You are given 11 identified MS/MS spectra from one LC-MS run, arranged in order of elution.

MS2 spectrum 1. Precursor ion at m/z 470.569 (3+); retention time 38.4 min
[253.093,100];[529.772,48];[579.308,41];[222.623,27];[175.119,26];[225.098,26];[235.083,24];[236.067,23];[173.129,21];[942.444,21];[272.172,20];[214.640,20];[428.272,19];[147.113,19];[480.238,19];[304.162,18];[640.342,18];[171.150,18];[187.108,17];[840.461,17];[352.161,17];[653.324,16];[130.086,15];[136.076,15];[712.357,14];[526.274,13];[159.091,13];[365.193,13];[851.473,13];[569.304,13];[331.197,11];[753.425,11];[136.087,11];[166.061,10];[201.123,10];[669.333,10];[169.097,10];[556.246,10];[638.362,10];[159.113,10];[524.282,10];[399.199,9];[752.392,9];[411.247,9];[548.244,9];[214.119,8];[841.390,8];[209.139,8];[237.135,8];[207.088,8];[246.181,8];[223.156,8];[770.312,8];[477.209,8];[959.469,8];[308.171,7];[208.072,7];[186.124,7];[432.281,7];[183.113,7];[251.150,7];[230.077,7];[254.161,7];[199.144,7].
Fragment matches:
- y1, 175.119
- y2, 272.172
- y3, 428.272
- y3^2, 214.640
- y5^2, 365.193
- y7, 959.469
- y7^2, 480.238
- y8^2, 529.772
- y9^2, 579.308
- b2, 253.093
- b3, 352.161
- y2-H2O, 254.161
- y3-NH3, 411.247
- y4-NH3, 526.274
- y5-NH3, 712.357
- y6-NH3, 841.390
- y7-NH3, 942.444
- b2-H2O, 235.083
- a2, 225.098
- int VV-CO, 171.150
- int VT-CO, 173.129
- int VT-H2O, 183.113
- int VV, 199.144
- int VT, 201.123
- int HV-CO, 209.139
- int HV, 237.135
- immonium W, 159.091
Sequence: DHVVTEWDRPR, 99%
Calculated monoisotopic mass: 1408.6848 Da
Source protein: (S)-2-hydroxy-acid oxidase (KK1_040791, A0A151R600)
Protein positions: 376-386
Neutral mass: 1408.685 Da

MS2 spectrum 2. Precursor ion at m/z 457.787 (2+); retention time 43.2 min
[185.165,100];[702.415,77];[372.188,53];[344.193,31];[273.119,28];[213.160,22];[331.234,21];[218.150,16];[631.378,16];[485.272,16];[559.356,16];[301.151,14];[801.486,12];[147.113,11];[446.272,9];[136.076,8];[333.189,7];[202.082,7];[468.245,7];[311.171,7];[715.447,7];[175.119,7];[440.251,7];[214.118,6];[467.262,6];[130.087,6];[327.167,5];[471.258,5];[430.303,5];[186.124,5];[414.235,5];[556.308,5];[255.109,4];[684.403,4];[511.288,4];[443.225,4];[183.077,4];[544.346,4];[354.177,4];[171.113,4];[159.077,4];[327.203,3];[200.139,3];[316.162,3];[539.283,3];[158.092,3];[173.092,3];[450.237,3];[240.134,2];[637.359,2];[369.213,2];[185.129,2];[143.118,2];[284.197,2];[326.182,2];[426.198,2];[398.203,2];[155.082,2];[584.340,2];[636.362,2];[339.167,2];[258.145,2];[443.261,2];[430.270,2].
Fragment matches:
- y1, 147.113
- y2, 218.150
- y3, 331.234
- y4, 430.303
- y5, 544.346
- y6, 631.378
- y7, 702.415
- y8, 801.486
- b2, 213.160
- b3, 284.197
- b5, 485.272
- b6, 584.340
- y1-NH3, 130.087
- y2-H2O, 200.139
- y7-H2O, 684.403
- b5-H2O, 467.262
- b5-NH3, 468.245
- a2, 185.165
- int VA-CO, 143.118
- int AS, 159.077
- int VA, 171.113
- int IA, 185.129
- int NV-CO, 186.124
- int SN, 202.082
- int NV, 214.118
- int VAS-H2O, 240.134
- int ASN-H2O, 255.109
- int VAS, 258.145
- int ASN, 273.119
- int SNV, 301.151
- int NVI, 327.203
- int VASN, 372.188
- int SNVI, 414.235
Sequence: LVASNVIAK, 99%
Calculated monoisotopic mass: 913.5597 Da
Source protein: Probable 6-phosphogluconolactonase (KK1_004724, A0A151TYM8)
Protein positions: 140-148
Neutral mass: 913.559 Da

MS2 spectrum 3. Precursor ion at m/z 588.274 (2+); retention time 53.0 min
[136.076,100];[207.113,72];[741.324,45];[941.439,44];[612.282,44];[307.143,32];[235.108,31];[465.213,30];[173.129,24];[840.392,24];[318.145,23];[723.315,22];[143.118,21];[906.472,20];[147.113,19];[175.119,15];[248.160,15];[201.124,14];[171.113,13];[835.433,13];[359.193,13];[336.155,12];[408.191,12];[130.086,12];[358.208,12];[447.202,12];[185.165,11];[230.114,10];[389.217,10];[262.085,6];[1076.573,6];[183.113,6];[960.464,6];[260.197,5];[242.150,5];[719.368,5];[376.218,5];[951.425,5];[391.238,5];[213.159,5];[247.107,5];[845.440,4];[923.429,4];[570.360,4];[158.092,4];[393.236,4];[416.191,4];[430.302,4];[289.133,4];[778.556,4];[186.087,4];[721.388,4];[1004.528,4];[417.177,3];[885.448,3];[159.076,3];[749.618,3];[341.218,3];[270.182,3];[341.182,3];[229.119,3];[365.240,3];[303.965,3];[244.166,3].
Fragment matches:
- y1, 147.113
- y2, 307.143
- y3, 408.191
- y4, 465.213
- y5, 612.282
- y6, 741.324
- y7, 840.392
- y8, 941.439
- b2, 235.108
- b3, 336.155
- y1-NH3, 130.086
- y2-H2O, 289.133
- y4-H2O, 447.202
- y6-H2O, 723.315
- y8-H2O, 923.429
- b3-H2O, 318.145
- a2, 207.113
- int GT, 159.076
- int TV-CO, 173.129
- int TV-H2O, 183.113
- int TV, 201.124
- int VE, 229.119
- int TC[Carbamidomethyl], 262.085
- immonium Y, 136.076
Sequence: AYTVEFGTC[Carbamidomethyl]K, 99%
Calculated monoisotopic mass: 1174.5329 Da
Source protein: Photosystem I reaction center subunit N, chloroplastic (KK1_024180, A0A151TLE9)
Protein positions: 115-124
Neutral mass: 1174.533 Da
Apparently also in the isolation window: VGIANQTTMLK, 2+, precursor 588.33. Ions: y2 260.197, b3 270.182, b4 341.218, y3 391.238, y6 721.388, y7 835.433, y8 906.472, y10 1076.573

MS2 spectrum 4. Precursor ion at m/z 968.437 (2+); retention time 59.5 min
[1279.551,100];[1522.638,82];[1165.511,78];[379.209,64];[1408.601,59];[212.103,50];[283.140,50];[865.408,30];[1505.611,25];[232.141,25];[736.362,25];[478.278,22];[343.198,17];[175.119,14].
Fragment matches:
- y1, 175.119
- y2, 232.141
- y3, 379.209
- y4, 478.278
- y6, 736.362
- y7, 865.408
- y10, 1165.511
- y11, 1279.551
- y12, 1408.601
- y13, 1522.638
- y13-NH3, 1505.611
- b3-H2O, 212.103
- b4-H2O, 283.140
- int ASAL, 343.198
Sequence: AASALNENGNEEEEVFGR, 99%
Calculated monoisotopic mass: 1934.8606 Da
Source protein: poly(A)-specific ribonuclease (KK1_006580, A0A151U3S6)
Protein positions: 112-129
Neutral mass: 1934.859 Da

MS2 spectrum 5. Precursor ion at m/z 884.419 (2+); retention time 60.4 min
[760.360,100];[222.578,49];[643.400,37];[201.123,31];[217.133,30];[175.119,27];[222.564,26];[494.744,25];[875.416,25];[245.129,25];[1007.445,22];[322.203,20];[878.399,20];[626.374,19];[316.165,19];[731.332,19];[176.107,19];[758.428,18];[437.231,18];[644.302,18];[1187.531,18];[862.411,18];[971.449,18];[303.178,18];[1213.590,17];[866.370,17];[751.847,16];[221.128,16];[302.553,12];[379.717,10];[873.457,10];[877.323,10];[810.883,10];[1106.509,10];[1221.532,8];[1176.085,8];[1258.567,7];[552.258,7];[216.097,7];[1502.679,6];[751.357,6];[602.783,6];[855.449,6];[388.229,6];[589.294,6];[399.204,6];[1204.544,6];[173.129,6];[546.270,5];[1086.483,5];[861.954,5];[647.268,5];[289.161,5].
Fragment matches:
- y1, 175.119
- y2, 289.161
- y3, 388.229
- y5, 643.400
- y6, 758.428
- y7, 873.457
- y7^2, 437.231
- y8^2, 494.744
- y9^2, 552.258
- y10, 1204.544
- y10^2, 602.783
- y13^2, 760.360
- y14^2, 810.883
- y5-NH3, 626.374
- y7-H2O, 855.449
- y8-NH3, 971.449
- y9-NH3, 1086.483
- y10-NH3, 1187.531
- y11-NH3, 1258.567
- y13-NH3, 1502.679
- y13-H2O^2, 751.357
- y13-NH3^2, 751.847
- b5-H2O, 546.270
- b13-H2O^2, 731.332
- a2, 221.128
- precursor-H2O^2, 875.416
- int PF-CO, 217.133
- int PF, 245.129
- int PFA, 316.165
- int PFATDD, 647.268
Sequence: FTPFATDDDDVRVNR, 99%
Calculated monoisotopic mass: 1766.8224 Da
Source protein: Alpha-amylase/subtilisin inhibitor (KK1_005895, A0A151U1V6)
Protein positions: 83-97
Neutral mass: 1766.823 Da
Apparently also in the isolation window: SLGC[Carbamidomethyl]QDVEFSPEDAGR, 2+, precursor 883.89. Ions: b2 201.123, y3 303.178, y6 644.302, y8 878.399, y9 1007.445, y10 1106.509, y11 1221.532

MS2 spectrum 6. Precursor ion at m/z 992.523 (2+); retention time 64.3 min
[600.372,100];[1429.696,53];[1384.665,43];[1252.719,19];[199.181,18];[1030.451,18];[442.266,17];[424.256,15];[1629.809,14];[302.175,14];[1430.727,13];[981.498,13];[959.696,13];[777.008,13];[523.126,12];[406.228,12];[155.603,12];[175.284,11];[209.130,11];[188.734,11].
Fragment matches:
- y5, 600.372
- y8, 981.498
- y12, 1429.696
- y14, 1629.809
- b4, 442.266
- b12, 1384.665
- b4-H2O, 424.256
- a2, 199.181
Sequence: LLQSIYDGLHEDPKEVK, 90%
Calculated monoisotopic mass: 1983.0313 Da
Source protein: Protein SIEVE ELEMENT OCCLUSION B (KK1_032016, A0A151RV10)
Protein positions: 347-363
Neutral mass: 1983.031 Da

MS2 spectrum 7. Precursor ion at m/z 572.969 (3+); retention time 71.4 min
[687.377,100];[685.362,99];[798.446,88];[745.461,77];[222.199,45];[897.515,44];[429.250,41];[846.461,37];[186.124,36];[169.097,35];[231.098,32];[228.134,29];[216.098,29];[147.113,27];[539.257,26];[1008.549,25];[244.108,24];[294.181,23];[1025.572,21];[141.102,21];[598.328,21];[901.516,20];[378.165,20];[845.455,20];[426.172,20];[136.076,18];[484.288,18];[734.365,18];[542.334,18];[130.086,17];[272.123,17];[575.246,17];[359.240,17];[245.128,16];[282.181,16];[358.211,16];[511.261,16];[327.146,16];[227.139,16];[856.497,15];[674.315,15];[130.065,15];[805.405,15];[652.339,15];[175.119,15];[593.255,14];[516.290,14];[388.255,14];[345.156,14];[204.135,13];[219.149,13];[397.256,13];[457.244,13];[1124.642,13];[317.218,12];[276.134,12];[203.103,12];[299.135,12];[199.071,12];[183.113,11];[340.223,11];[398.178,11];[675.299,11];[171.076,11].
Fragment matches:
- y1, 147.113
- y3, 397.256
- y4, 484.288
- y5, 598.328
- y6, 685.362
- y7, 798.446
- y8, 897.515
- y9, 1025.572
- y10, 1124.642
- b2, 216.098
- b5, 593.255
- y1-NH3, 130.086
- y9-NH3, 1008.549
- b2-NH3, 199.071
- b3-H2O, 299.135
- b5-H2O, 575.246
- b6-H2O, 674.315
- b6-NH3, 675.299
- int TEF, 378.165
- int SNSH, 426.172
Sequence: TNTEFVQVLSNSHLK, 99%
Calculated monoisotopic mass: 1715.8842 Da
Source protein: diaminopimelate epimerase (KK1_010037, A0A151TUP8)
Protein positions: 275-289
Neutral mass: 1715.885 Da

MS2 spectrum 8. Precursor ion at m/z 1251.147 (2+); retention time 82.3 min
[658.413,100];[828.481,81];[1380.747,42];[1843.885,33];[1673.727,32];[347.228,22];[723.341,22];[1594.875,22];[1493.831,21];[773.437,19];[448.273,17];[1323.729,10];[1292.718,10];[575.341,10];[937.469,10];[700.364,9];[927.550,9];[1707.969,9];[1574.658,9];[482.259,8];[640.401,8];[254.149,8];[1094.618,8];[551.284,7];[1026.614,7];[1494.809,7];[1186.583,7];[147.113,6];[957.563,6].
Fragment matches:
- y1, 147.113
- y3, 347.228
- y4, 448.273
- y6, 658.413
- y7, 773.437
- y9, 957.563
- y10, 1094.618
- y12, 1323.729
- y13, 1380.747
- y14, 1493.831
- y15, 1594.875
- y16, 1707.969
- b17, 1843.885
- y6-H2O, 640.401
Sequence: FSTNENTLTLGTQHALDPLTTVK, 99%
Calculated monoisotopic mass: 2500.2809 Da
Source protein: Outer plastidial membrane protein porin (KK1_028397, A0A151S561)
Protein positions: 206-228
Neutral mass: 2500.279 Da

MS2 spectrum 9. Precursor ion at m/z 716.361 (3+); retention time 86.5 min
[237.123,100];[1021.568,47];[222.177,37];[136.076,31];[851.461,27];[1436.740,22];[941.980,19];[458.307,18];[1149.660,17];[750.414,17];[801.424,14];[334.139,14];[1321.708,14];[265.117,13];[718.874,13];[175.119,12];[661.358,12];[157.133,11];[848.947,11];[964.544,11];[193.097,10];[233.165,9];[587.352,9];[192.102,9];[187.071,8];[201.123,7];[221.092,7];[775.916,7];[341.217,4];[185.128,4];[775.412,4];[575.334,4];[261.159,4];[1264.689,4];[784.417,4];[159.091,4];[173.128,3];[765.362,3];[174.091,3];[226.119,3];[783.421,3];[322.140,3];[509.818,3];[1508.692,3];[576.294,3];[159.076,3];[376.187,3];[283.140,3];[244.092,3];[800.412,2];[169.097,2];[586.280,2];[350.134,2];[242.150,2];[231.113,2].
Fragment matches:
- y1, 175.119
- y4, 458.307
- y5, 587.352
- y6, 750.414
- y7, 851.461
- y8, 964.544
- y9, 1021.568
- y10, 1149.660
- y10^2, 575.334
- y11, 1264.689
- y12, 1321.708
- y12^2, 661.358
- y13, 1436.740
- y13^2, 718.874
- y14^2, 775.412
- y15^2, 848.947
- y17^2, 941.980
- b2, 265.117
- b3, 322.140
- a2, 237.123
- int GE-CO, 159.076
- int GE, 187.071
- int YG-CO, 193.097
- int YG, 221.092
- int FI-CO, 233.165
- int FI, 261.159
- int GEF, 334.139
- int YGE, 350.134
- int FID, 376.187
- immonium Y, 136.076
- y14^2 M+1, 775.916
Sequence: TYGEFIDGDKGLTYEGLLR, 99%
Calculated monoisotopic mass: 2146.0582 Da
Source protein: TPR repeat-containing protein At1g05150 family (KK1_002813, A0A151SP00)
Protein positions: 29-47
Neutral mass: 2146.061 Da

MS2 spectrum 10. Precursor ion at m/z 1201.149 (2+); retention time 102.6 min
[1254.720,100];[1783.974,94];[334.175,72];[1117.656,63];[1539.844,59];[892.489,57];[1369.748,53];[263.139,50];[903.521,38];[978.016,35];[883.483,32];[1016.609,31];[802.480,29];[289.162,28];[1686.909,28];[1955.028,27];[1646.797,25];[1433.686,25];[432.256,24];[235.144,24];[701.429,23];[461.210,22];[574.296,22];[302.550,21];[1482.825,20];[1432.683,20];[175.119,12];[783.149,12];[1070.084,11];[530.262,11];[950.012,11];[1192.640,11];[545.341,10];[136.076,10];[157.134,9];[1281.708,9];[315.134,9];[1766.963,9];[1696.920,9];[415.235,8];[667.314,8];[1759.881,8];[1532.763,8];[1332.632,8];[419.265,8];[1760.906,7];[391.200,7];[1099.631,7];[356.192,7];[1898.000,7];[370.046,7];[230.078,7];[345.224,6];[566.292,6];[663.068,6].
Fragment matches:
- y1, 175.119
- y3, 345.224
- y4, 432.256
- y5, 545.341
- y7, 701.429
- y8, 802.480
- y9, 903.521
- y10, 1016.609
- y11, 1117.656
- y12, 1254.720
- y13, 1369.748
- y14, 1482.825
- y15, 1539.844
- y16, 1686.909
- y17, 1783.974
- y17^2, 892.489
- y18, 1898.000
- y19, 1955.028
- y19^2, 978.016
- y21^2, 1070.084
- b2, 263.139
- b3, 334.175
- y4-NH3, 415.235
- y11-H2O, 1099.631
- y17-NH3, 1766.963
- y17-H2O^2, 883.483
- a2, 235.144
- precursor-NH3^2, 1192.640
- int AIGN, 356.192
- int PFGLD, 530.262
- immonium Y, 136.076
Sequence: VYAIGNPFGLDHTLTTGVISGLR, 99%
Calculated monoisotopic mass: 2400.2801 Da
Source protein: PDZ domain-containing protein (KK1_039388, A0A151R9Y8)
Protein positions: 226-248
Neutral mass: 2400.283 Da

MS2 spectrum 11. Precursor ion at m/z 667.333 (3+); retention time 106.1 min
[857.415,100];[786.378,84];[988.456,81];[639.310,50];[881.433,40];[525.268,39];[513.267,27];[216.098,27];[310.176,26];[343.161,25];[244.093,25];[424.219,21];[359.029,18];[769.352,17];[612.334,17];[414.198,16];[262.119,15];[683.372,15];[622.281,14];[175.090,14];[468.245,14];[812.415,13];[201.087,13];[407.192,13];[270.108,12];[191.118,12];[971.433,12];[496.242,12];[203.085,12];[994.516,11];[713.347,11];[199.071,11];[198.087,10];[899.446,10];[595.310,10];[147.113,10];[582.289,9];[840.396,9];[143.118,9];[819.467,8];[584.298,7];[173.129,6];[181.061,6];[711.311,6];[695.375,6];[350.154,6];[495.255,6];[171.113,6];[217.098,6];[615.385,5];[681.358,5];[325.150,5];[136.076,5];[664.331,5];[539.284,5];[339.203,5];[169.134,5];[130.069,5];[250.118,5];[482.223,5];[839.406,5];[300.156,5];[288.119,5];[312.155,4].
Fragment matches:
- y1, 147.113
- y2, 310.176
- y3, 424.219
- y4, 525.268
- y5, 639.310
- y6, 786.378
- y7, 857.415
- y8, 988.456
- b5, 513.267
- b6, 612.334
- b7, 683.372
- b8, 812.415
- b9, 899.446
- y3-NH3, 407.192
- y5-NH3, 622.281
- y6-NH3, 769.352
- y7-H2O, 839.406
- y7-NH3, 840.396
- y8-NH3, 971.433
- b5-H2O, 495.255
- b5-NH3, 496.242
- b6-NH3, 595.310
- b9-H2O, 881.433
- b10-H2O, 994.516
- int GI-CO, 143.118
- int GI, 171.113
- int MA-CO, 175.090
- int NT-H2O, 198.087
- int AE, 201.087
- int MA, 203.085
- int NT, 216.098
- int NE, 244.093
- int FN, 262.119
- int AES-H2O, 270.108
- int AES, 288.119
- int EVA, 300.156
- int NEV-H2O, 325.150
- int NEV, 343.161
- int MAF, 350.154
- int GINE, 414.198
- immonium Y, 136.076
Sequence: VGINEVAESIMAFNTNYK, 99%
Calculated monoisotopic mass: 1998.9721 Da
Source protein: Mitochondrial-processing peptidase subunit beta (KK1_030138, A0A151S069)
Protein positions: 238-255
Neutral mass: 1998.977 Da

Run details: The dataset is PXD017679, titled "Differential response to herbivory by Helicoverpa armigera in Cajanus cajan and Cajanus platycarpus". Sample: Cajanus cajan. Leaf proteomes of pod borer susceptible Cajanus cajan and resistant wild relative Cajanus platycarpus are compared after Helicoverpa armigera herbivory. The design likely includes control and herbivore-fed leaves at time points such as 96 h. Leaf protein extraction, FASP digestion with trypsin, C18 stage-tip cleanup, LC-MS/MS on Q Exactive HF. Recorded for this sample: material: leaf. Proteolysis: trypsin. These spectra were measured on Q Exactive HF.